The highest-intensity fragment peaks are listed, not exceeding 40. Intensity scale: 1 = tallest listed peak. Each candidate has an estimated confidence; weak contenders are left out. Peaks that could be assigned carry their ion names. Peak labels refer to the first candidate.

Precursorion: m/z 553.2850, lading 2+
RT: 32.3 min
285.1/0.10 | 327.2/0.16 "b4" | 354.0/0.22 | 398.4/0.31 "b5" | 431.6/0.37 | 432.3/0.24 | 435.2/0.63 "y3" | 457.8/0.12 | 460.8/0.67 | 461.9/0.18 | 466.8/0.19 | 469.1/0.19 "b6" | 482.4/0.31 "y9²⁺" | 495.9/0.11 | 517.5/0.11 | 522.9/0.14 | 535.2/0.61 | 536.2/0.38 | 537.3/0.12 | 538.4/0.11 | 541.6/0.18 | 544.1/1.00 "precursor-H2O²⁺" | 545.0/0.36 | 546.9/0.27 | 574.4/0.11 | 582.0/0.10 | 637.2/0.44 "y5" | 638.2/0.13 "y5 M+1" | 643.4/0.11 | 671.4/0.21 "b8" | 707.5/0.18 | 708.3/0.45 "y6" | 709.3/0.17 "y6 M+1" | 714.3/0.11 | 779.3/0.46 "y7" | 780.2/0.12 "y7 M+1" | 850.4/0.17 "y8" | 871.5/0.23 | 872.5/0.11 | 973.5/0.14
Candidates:
  AALAAASDPYR, 99%
Modifications: none | Chemical formula: C48H76N14O16 | Mass error: -0.8 ppm | Backbone bonds with an ion: 6 of 10 | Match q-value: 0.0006 | Order not fixed by the main ion series: S7-D8, P9-R11

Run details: Protein digestion was performed with trypsin. Fragmented by CID. Low-resolution MS/MS; allow 0.5 m/z on fragment masses.